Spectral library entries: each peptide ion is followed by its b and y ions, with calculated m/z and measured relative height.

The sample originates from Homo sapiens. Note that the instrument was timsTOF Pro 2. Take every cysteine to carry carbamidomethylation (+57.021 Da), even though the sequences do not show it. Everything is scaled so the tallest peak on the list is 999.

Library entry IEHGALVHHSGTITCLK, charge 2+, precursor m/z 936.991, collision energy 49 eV
380.193 992 b3
420.228 66 y3
437.214 529 b4
508.251 668 b5
521.275 999 y4
621.336 859 b6
634.359 287 y5
720.404 514 b7
735.407 470 y6
857.463 514 b8
879.460 786 y8
994.522 242 b9
1016.519 654 y9
1081.554 441 b10
1153.578 551 y10
1252.647 602 y11
1365.731 382 y12
1493.789 345 y14

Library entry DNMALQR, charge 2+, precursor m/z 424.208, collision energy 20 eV
230.077 400 b2
303.178 318 y2
361.118 395 b3
416.262 624 y3
432.155 133 b4
487.299 920 y4
545.239 225 b5
618.339 999 y5

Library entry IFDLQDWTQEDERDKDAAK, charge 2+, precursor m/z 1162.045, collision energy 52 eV
376.187 449 b3
732.356 999 b6
803.437 650 y7
932.480 557 y8
1019.483 537 b8
1405.655 831 y12